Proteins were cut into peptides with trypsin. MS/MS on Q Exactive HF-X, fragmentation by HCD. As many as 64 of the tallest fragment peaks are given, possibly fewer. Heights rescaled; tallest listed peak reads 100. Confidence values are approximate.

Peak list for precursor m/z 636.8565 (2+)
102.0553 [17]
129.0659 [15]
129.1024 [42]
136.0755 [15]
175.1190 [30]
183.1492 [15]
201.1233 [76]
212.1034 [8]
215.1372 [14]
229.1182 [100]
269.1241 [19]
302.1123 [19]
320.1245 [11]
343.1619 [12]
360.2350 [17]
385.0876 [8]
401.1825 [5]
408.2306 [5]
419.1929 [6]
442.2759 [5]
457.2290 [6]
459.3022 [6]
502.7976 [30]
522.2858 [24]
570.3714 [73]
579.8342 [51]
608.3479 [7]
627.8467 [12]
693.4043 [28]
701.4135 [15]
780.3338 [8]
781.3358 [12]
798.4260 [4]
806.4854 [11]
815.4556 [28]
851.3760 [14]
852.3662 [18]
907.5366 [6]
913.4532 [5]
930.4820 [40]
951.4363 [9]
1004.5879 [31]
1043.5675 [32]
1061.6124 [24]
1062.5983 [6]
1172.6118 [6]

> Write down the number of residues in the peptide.
13 residues.

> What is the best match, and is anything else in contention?
* GGPGPTLSFVGKR, 0.99

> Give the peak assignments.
{"y1": 175.1190, "b3": 212.1034, "b4": 269.1241, "y3": 360.2350, "y4-NH3": 442.2759, "y4": 459.3022, "y9++": 502.7976, "y11++": 579.8342, "y12++": 608.3479, "precursor-H2O++": 627.8467, "y6": 693.4043, "y7": 806.4854, "y8": 907.5366, "y9": 1004.5879, "y10": 1061.6124}

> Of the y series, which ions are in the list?
y1, y3, y4, y6, y7, y8, y9, y10, y11 and y12.

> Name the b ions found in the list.
b3 and b4.

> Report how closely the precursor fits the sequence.
With a calculated m/z of 636.8566, the error comes to -0.1 ppm.

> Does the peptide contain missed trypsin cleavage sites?
1 found, after K12.